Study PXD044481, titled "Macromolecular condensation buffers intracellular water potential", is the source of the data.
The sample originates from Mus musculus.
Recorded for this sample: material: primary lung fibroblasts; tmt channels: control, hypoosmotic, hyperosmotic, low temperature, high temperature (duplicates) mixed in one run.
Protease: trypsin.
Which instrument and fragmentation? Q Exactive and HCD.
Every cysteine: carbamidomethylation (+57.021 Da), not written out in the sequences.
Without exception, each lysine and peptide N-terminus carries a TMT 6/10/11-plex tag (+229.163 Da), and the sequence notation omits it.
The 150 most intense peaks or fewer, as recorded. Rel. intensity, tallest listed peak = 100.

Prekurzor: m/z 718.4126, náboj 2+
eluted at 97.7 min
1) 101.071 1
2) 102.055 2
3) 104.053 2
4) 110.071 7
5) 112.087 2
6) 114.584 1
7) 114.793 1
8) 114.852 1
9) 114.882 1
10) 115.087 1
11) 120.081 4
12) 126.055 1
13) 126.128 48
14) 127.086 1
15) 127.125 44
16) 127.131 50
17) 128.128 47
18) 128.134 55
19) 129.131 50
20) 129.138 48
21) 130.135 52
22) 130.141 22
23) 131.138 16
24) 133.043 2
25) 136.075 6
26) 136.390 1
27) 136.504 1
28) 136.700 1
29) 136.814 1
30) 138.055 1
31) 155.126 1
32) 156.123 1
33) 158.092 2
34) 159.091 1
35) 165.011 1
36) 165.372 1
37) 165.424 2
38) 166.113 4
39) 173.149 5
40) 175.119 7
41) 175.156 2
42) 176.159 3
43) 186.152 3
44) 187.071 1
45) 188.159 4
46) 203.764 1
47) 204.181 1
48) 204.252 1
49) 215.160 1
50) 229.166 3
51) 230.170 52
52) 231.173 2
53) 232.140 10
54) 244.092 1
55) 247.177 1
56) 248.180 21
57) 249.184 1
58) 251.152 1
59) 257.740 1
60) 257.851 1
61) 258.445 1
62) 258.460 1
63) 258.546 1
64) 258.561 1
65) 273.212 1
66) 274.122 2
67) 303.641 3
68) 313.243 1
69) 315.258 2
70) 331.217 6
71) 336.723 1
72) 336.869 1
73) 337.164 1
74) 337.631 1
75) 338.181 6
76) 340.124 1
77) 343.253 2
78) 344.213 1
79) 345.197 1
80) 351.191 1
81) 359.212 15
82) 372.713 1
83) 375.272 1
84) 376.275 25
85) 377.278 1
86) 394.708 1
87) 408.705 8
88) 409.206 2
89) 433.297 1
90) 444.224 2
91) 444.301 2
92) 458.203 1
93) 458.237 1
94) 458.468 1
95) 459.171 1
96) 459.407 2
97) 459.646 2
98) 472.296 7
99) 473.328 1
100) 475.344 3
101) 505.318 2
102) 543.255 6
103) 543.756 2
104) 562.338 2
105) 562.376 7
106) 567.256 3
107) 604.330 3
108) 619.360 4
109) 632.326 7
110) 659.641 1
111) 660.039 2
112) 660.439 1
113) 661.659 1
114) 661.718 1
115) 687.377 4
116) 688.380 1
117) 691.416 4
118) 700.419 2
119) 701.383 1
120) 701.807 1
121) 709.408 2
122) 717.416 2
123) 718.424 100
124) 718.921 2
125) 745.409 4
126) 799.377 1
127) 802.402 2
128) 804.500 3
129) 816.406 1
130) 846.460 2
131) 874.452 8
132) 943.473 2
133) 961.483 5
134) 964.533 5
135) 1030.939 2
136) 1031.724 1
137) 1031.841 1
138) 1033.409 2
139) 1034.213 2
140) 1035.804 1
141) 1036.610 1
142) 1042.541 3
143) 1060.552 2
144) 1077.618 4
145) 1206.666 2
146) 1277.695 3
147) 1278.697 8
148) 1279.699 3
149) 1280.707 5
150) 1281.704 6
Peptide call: ELCLESVK
Estimated probability: 99%
Mods: only the fixed ones; Calculated mass: 1434.8158 Da; Protein: Breast cancer metastasis-suppressor 1-like protein (Brms1l, Q3U1T3); Protein's organism: Mus musculus
Interpreted peaks: 376.275: y1 +K; 475.344: y2 +V; 562.376: y3 +S; 691.416: y4 +E; 804.500: y5 +L; 964.533: y6 +C; 1077.618: y7 +L; 359.212: b1 +E; 472.296: b2 +L; 632.326: b3 +C; 745.409: b4 +L; 874.452: b5 +E; 961.483: b6 +S; 1060.552: b7 +V; 943.473: b6-H2O; 1042.541: b7-H2O; 331.217: a1; 444.301: a2; 604.330: a3; 717.416: a4; 846.460: a5; 709.408: p-H2O++; 102.055: imm. E; 133.043: imm. C(cam); 230.170: tag ion; 126.128: tag reporter; 127.125: tag reporter; 127.131: tag reporter; 128.128: tag reporter; 128.134: tag reporter; 129.131: tag reporter; 129.138: tag reporter; 130.135: tag reporter; 130.141: tag reporter; 131.138: tag reporter; 231.173: tag ion isotope; 377.278: y1 isotope